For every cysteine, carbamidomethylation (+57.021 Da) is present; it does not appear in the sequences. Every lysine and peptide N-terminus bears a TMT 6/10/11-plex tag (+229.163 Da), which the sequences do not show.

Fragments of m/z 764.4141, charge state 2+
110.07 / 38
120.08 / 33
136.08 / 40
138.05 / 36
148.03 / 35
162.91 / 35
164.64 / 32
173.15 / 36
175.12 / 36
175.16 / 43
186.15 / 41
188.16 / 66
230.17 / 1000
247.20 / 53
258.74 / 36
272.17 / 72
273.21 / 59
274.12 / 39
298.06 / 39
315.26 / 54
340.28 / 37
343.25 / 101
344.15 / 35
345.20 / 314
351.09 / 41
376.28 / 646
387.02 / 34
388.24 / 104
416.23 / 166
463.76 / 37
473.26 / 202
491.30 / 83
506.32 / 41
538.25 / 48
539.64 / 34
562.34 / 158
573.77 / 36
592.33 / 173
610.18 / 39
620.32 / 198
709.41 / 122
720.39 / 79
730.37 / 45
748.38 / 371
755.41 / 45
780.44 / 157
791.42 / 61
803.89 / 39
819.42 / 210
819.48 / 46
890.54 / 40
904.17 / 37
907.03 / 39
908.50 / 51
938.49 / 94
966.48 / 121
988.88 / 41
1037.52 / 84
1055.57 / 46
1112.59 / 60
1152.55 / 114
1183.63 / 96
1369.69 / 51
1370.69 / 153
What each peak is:
  120.08 imm(F)
  230.17 cleaved tag
  345.20 b1
  376.28 y1
  388.24 a2
  416.23 b2
  473.26 b3
  491.30 y2
  562.34 y3
  592.33 a4
  620.32 b4
  709.41 y4
  720.39 a5
  730.37 b5-H2O
  748.38 b5
  755.41 precursor-H2O++
  780.44 y5
  791.42 a6
  819.42 b6
  908.50 y6
  938.49 a7
  966.48 b7
  1037.52 b8
  1055.57 y7
  1112.59 y8
  1152.55 b9
  1183.63 y9
Candidate peptides: {"DAGFQAFADK": 0.99}
Molecular formula: C64[13C]8H108N14[15N]2O20; Precursor mass error: +0.1 ppm; Observed mass: 1526.814 Da; Order not fixed by the main ion series: none

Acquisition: The peptides result from digestion with trypsin. Which instrument? Orbitrap Fusion Lumos.